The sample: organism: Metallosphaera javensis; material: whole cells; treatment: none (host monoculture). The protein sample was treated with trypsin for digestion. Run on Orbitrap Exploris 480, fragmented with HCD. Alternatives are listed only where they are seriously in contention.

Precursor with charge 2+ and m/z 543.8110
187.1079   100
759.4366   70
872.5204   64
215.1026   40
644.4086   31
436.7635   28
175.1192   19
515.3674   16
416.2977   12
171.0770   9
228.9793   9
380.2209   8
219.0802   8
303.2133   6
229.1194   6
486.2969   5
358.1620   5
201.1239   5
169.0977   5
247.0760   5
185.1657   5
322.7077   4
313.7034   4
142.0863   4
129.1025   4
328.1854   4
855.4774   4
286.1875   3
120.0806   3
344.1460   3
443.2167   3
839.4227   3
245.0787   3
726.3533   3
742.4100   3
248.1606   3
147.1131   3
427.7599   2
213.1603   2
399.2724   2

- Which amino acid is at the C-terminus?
  Arginine, symbol R.

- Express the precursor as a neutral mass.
  1085.607 Da, obtained as 2 × (m/z − 1.00728).

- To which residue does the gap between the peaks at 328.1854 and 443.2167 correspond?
  The separation is 115.0313, consistent with aspartate (D) at residue mass 115.0269.

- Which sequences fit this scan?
  DVLDEVIKR
Probability correct: 99%

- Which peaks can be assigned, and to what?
  y1	175.1192
VL-CO internal	185.1657
a2	187.1079
LD-CO internal	201.1239
VL internal	213.1603
b2	215.1026
LD internal	229.1194
DE internal	245.0787
y2-NH3	286.1875
y2	303.2133
y5-H2O²⁺	313.7034
y5²⁺	322.7077
b3	328.1854
DEV internal	344.1460
LDE internal	358.1620
y6²⁺	380.2209
y3-NH3	399.2724
y3	416.2977
y7-H2O²⁺	427.7599
y7²⁺	436.7635
b4	443.2167
y8²⁺	486.2969
y4	515.3674
y5	644.4086
y6-NH3	742.4100
y6	759.4366
y7	872.5204

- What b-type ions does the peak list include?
  b2, b3 and b4.